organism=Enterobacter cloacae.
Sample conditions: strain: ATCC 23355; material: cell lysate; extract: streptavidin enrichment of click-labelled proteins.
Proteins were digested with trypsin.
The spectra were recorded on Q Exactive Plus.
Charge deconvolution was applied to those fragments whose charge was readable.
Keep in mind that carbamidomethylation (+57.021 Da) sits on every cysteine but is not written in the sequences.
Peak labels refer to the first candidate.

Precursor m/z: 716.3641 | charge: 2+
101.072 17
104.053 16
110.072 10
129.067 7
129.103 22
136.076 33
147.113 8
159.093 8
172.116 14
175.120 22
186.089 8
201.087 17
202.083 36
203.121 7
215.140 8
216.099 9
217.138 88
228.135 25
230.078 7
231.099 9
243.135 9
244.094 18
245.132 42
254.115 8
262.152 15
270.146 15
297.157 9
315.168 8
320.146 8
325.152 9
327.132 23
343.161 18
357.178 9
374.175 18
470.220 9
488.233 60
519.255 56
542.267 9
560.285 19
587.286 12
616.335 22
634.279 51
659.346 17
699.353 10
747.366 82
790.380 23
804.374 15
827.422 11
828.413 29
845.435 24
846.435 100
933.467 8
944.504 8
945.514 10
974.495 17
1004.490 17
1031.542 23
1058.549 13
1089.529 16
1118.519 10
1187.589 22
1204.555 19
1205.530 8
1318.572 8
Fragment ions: 320.146 [y3 +TEA] | 488.233 [y5 +PA] | 616.335 [y6 +K] | 845.435 [y8 +QT] | 1058.549 [y10 +NV] | 1187.589 [y11 +E] | 245.132 [b2 +ML] | 374.175 [b3 +E] | 587.286 [b5 +NV] | 201.087 [y2-18] | 470.220 [y5-18] | 827.422 [y8-18] | 828.413 [y8-17] | 217.138 [a2] | 270.146 [int(PAT)] | 325.152 [int(ENV-18)] | 343.161 [int(ENV)] | 357.178 [int(LEN)] | 101.072 [Imm-Q] | 104.053 [Imm-M]
Top hit: MLENVQTKPATEA (prob. 0.99)
Mods: none
Formula: C60H102N16O22S
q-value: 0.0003
Taxon: Enterobacter cloacae
Neutral mass: 1430.714 Da